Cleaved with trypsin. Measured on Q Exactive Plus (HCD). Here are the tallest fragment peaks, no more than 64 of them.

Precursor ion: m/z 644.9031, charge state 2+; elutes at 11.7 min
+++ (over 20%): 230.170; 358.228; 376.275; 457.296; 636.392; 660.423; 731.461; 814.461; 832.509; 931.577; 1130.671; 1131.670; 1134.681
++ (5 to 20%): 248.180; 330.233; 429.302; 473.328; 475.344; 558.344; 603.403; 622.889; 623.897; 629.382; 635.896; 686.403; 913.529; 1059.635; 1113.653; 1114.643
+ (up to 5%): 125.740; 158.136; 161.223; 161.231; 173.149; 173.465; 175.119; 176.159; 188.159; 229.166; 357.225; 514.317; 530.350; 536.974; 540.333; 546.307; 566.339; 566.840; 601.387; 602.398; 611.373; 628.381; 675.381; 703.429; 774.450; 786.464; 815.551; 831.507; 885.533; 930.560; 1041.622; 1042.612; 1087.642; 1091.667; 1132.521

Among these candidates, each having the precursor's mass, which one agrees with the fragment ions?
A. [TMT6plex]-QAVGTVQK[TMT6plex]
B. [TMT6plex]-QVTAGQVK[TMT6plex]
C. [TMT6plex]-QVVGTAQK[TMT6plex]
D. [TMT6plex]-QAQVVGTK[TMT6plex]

Selected: B, [TMT6plex]-QVTAGQVK[TMT6plex]. In terms of matched b and y ions, the counts are 6 for A, 14 for B, 6 for C and 4 for D.

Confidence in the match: 99%
Fragment annotation: 358.228 [b1] | 832.509 [y6] | 230.170 [intact tag] | 931.577 [y7] | 457.296 [b2] | 376.275 [y1] | 660.423 [y4] | 636.392 [parent-NH3 2+] | 731.461 [y5] | 814.461 [b6] | 558.344 [b3] | 913.529 [b7] | 475.344 [y2] | 629.382 [b4] | 330.233 [a1] | 635.896 [parent-H2O 2+] | 429.302 [a2] | 686.403 [b5] | 603.403 [y3] | 786.464 [a6] | 601.387 [a4] | 611.373 [b4-H2O] | 885.533 [a7] | 530.350 [a3] | 540.333 [b3-H2O]